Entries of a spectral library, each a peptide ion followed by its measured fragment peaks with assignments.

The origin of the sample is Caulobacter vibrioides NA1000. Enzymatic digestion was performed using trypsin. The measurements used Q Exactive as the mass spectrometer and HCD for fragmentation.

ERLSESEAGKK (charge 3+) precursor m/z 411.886
86.097  26.0 [imm L/I]
92.164  5.4
97.101  5.8
102.055  74.5 [a1]
110.071  32.8
111.117  36.1
112.050  12.4
112.087  8.2 [imm R-NH3]
129.102  100.0 [y1-H2O]
130.049  7.0
130.086  25.4 [y1-NH3]
136.061  12.7
147.113  38.3 [y1]
152.056  7.9
155.080  5.6
159.137  67.3
175.118  22.5
186.123  24.8
189.086  7.2
196.967  4.9
199.071  14.4
202.135  8.0 [y4++]
204.133  14.1
214.634  11.9
216.044  7.3
217.081  14.7
257.652  6.9 [y5-H2O++]
270.191  7.2
278.668  14.7
286.149  5.5 [b2]
301.184  18.3
310.172  4.8 [y6++]
318.883  19.3
332.228  19.0 [y3]
334.142  6.2
353.230  5.2
361.811  25.8
369.123  7.1
374.669  21.0
381.221  5.2 [b3-H2O]
394.841  16.8
403.264  64.0 [y4]
407.707  6.5
407.958  14.4
424.210  5.0
428.261  5.3
439.888  6.7
449.220  19.6
468.255  18.1 [b4-H2O]
469.251  5.5
486.267  25.8 [b4]
501.247  6.0
506.580  17.8
514.292  12.5 [y5-H2O]
532.306  8.2 [y5]
538.736  5.0
587.310  6.6 [a5]
598.323  5.1
615.310  31.7 [b5]
619.336  15.0 [y6]
684.326  20.8 [b6-H2O]
702.338  16.2 [b6]
831.378  5.8 [b7]
1013.964  21.0
P(correct): 99%

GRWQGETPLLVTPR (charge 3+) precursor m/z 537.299
115.087  11.0
120.081  28.5
129.102  44.6
130.086  18.4
136.062  14.5
136.075  19.6
147.112  28.7
159.091  18.8 [imm W]
167.055  22.1
169.097  12.7
169.133  28.0
173.128  11.4
175.119  31.3 [y1]
183.149  27.3
187.108  10.6
197.128  19.7
204.134  30.0
211.144  18.9
212.103  14.0
230.113  12.4
248.159  15.9
255.145  13.9 [y2-NH3]
255.660  23.8
271.150  12.1
299.061  100.0
301.060  20.9
310.212  14.6
311.176  15.5
320.183  15.3
359.027  11.7
373.219  30.9 [y3]
398.256  21.5 [y7++]
415.035  25.0
418.265  31.9
420.783  26.1
439.240  28.1
470.611  11.0
470.945  13.4
472.286  67.0 [y4]
480.318  19.2
510.314  28.4
522.278  14.5
531.353  18.7
585.370  86.3 [y5]
621.347  36.3
639.354  22.0
644.433  48.8
698.460  21.8 [y6]
705.410  13.3
713.327  19.2
714.331  34.5 [b6]
739.416  13.9
743.498  17.1
767.413  46.5
770.354  15.1
771.358  21.6
787.382  15.2 [a7]
795.509  40.3 [y7]
797.366  13.0 [b7-H2O]
815.373  36.1 [b7]
840.553  85.8
869.429  14.9
1016.308  11.6
1025.518  12.4 [b9]
P(correct): 99%

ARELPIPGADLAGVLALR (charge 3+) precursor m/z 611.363
129.102  1.5
133.086  16.9
136.062  6.4
136.076  1.3
139.033  1.8
152.057  10.0
155.081  1.5
155.099  1.9
160.045  2.0
161.046  1.3
162.043  1.4
167.055  6.0
175.119  2.1 [y1]
177.112  9.4
182.058  3.2
183.059  3.3
183.149  2.7
199.125  1.4
204.071  2.5
221.085  2.7
226.085  2.9
226.117  2.0 [int PGA]
227.084  2.9
229.093  2.5
239.095  22.0
241.092  2.2
244.092  1.4 [int GAD]
250.094  2.0
268.977  1.8
284.167  2.4 [b5++]
285.009  8.9
299.061  15.6
301.058  2.1
341.146  14.8 [int PGAD]
355.069  100.0
357.067  19.4
359.241  1.8 [y3]
363.110  1.4
371.102  3.2
373.079  6.4
415.033  2.6
418.993  3.0
470.275  5.6 [b4]
472.322  5.7 [y4]
525.270  1.5 [int PGADLA]
571.393  1.6 [y5]
576.843  2.1 [y12++]
577.336  2.3
615.309  1.7
628.413  22.2 [y6]
652.412  13.8 [a6]
676.331  2.5
680.410  24.0 [b6]
699.450  19.3 [y7]
715.049  1.7
954.467  2.0
955.466  2.7
1009.849  1.6
1010.085  3.2
1010.302  3.0
1020.546  13.6 [b10]
1055.616  2.2 [y11]
1056.645  2.2
1152.680  3.3 [y12]
P(correct): 99%

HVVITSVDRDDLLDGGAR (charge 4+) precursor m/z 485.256
143.118  17.5
147.113  9.3
158.092  6.6 [y1-NH3]
171.112  15.0
175.119  18.0 [y1]
186.123  4.6
199.107  7.9
204.134  11.2
209.139  43.3 [a2]
225.098  5.6
237.134  55.1 [b2]
246.155  7.4 [y2]
253.093  10.6
294.180  13.5
303.176  10.9 [y3]
317.218  4.7
318.192  17.6 [b3-H2O]
318.676  14.4
319.172  4.9
336.202  21.5 [b3]
343.171  4.8 [y4-NH3]
360.198  71.1 [y4]
381.149  5.1
439.244  6.6
449.286  14.7 [b4]
457.212  9.8 [y5-H2O]
475.225  100.0 [y5]
488.273  12.7
527.269  4.9
532.325  5.3 [b5-H2O]
545.787  9.2
551.254  6.5
588.307  10.3 [y6]
590.624  5.8
591.757  6.6
601.793  8.6 [y11++]
603.299  17.9
619.310  71.1 [b11++]
622.295  4.9
638.817  9.1
640.352  9.3
641.281  8.3
641.792  4.5
642.301  4.9
651.323  4.7 [y12++]
658.365  16.0
661.862  6.0
664.340  7.1
669.804  31.4
675.853  29.4 [b12++]
676.310  26.1
677.295  10.1
688.286  6.3
694.840  10.3 [y13++]
695.346  10.8 [y13++ iso1]
753.441  5.8
789.330  6.7
801.371  4.9
824.478  6.7
902.419  15.6
1001.488  37.6
1015.505  6.2
1100.558  6.6
1114.570  18.9
P(correct): 99%